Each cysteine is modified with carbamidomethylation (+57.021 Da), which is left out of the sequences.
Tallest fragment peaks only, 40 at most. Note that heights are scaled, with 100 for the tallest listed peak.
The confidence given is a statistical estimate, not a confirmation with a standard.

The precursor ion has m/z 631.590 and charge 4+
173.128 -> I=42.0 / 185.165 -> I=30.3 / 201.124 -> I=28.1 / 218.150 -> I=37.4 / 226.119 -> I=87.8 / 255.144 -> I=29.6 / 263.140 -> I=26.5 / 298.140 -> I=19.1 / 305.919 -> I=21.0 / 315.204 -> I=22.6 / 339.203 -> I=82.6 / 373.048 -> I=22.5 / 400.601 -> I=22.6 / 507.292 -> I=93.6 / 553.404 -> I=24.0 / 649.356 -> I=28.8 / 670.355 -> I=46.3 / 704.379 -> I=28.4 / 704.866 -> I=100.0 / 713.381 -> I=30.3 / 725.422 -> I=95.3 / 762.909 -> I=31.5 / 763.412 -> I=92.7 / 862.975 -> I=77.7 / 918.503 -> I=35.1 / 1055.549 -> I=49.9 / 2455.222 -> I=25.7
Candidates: {"PQLPAYESLVQEIHHYVTSIAK": 0.99}
Calculated monoisotopic mass: 2522.3169 Da; Intensity explained: 64%; Measured neutral mass: 2522.331 Da; Residues whose order the peaks leave open: P1-Q2, P4-A5, S8-L9, E12-I13, H15-I20, A21-K22
Ion assignments: [(201.12, "y2-NH3"), (218.15, "y2"), (226.12, "b2"), (263.14, "int(YV)"), (339.20, "b3"), (507.29, "b5"), (649.36, "y11++"), (670.36, "b6"), (704.38, "y12-H2O++"), (704.87, "y12-NH3++"), (713.38, "y12++"), (762.91, "y13++"), (862.98, "y15++"), (918.50, "y8"), (1055.55, "y9")]

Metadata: Species sampled: Homo sapiens. Recorded for this sample: material: cultured cells; medium: RPMI 1640 with 10% fetal calf serum. Proteolytic enzyme: trypsin. MS2 fragmentation method: HCD.